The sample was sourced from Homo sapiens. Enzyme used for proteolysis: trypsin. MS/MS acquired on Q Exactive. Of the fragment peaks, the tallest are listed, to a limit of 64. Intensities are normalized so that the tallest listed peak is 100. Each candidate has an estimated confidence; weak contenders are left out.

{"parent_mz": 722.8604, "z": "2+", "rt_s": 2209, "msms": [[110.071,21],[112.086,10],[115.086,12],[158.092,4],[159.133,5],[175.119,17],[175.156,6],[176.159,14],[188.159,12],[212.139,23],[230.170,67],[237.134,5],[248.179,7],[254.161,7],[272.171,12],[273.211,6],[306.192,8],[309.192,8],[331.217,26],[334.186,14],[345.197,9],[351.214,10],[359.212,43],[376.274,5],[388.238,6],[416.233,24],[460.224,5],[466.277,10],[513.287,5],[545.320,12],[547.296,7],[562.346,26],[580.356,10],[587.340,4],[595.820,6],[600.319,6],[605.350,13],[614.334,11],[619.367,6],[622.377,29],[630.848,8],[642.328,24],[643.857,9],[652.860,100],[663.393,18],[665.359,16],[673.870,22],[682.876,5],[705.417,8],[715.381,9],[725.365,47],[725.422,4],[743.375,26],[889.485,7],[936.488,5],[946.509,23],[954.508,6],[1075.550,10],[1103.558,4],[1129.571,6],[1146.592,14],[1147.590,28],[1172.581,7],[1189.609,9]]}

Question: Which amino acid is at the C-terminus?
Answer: Arginine, written R.

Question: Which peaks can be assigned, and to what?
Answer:
ion	m/z
y1 +R	175.119
y2 +P	272.171
y5 +PPR	622.377
b1 +(tmt)-E	359.212
b2 +G	416.233
b3 +P	513.287
b4 +E	642.328
y1-NH3	158.092
y2-H2O	254.161
y5-NH3	605.350
y6-H3PO4	705.417
b5-H3PO4	725.365
a1	331.217
a2	388.238
a4	614.334
prec-H3PO4++	673.870
int(PPR)	351.214
immonium R-NH3	112.086
whole tag	230.170

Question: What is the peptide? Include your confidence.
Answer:
1) (tmt)-EGPET(ph)PPRPR, firm

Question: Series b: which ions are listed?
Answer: b1, b2, b3 and b4.

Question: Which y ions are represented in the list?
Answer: y1, y2 and y5.